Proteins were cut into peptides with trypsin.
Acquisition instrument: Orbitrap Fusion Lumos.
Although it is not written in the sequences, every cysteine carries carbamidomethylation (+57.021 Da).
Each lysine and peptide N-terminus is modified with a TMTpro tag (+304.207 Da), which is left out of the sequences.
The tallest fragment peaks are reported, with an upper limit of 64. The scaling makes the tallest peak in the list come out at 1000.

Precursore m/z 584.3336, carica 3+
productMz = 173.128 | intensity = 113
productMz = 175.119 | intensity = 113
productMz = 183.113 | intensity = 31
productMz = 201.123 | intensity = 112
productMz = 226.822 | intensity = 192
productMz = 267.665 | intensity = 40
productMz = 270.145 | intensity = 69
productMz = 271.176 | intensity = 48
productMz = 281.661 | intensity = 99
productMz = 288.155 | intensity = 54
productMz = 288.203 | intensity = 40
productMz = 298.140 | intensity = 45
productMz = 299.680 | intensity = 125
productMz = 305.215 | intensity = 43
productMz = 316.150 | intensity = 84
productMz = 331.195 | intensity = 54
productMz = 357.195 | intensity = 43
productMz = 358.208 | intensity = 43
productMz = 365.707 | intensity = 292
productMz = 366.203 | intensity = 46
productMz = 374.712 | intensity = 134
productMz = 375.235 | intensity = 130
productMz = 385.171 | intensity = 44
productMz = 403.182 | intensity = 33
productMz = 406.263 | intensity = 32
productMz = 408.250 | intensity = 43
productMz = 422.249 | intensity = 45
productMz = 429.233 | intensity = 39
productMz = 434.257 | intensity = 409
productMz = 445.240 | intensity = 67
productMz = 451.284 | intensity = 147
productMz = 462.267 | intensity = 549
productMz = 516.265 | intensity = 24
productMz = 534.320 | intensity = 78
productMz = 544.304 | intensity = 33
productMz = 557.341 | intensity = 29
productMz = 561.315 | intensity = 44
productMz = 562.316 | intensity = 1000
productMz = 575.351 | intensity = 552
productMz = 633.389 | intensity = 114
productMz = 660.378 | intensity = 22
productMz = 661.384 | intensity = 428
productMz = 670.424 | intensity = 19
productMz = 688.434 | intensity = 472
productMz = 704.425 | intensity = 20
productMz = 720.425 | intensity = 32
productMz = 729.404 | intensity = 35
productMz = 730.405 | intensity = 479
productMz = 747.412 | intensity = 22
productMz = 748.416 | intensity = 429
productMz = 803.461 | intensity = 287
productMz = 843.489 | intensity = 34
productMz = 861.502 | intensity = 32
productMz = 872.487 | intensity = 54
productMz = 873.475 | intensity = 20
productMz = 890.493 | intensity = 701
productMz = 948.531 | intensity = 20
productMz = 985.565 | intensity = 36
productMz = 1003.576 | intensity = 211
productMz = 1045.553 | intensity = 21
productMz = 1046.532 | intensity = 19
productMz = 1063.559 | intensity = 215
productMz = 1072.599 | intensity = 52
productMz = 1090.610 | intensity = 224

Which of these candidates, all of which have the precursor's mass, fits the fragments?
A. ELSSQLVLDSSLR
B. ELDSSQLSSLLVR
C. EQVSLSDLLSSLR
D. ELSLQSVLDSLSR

The peptide is EQVSLSDLLSSLR (C). Matched b and y ions stand at 5 for A, 2 for B, 17 for C and 4 for D.

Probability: 99%
Interpreted peaks: internal SL-CO at 173.13; y1 at 175.12; internal SL-H2O at 183.11; internal SL at 201.12; internal SLS-H2O at 270.15; y2-NH3 at 271.18; internal SLS at 288.16; y2 at 288.20; internal LSD-H2O at 298.14; cleaved tag at 305.22; internal LSD at 316.15; y3-NH3 at 358.21; y3 at 375.24; internal SLSD at 403.18; a1 at 406.26; internal LSDL at 429.23; b1 at 434.26; y4-NH3 at 445.24; y4 at 462.27; a2 at 534.32; b2-H2O at 544.30; y5-H2O at 557.34; b2 at 562.32; y5 at 575.35; a3 at 633.39; b3 at 661.38; y6-H2O at 670.42; y6 at 688.43; a4 at 720.43; b4-H2O at 730.41; b4 at 748.42; y7 at 803.46; b5-H2O at 843.49; b5 at 861.50; y8-H2O at 872.49; y8-NH3 at 873.48; y8 at 890.49; b6 at 948.53; y9-H2O at 985.57; y9 at 1003.58; b7-H2O at 1045.55; b7-NH3 at 1046.53; b7 at 1063.56; y10-H2O at 1072.60; y10 at 1090.61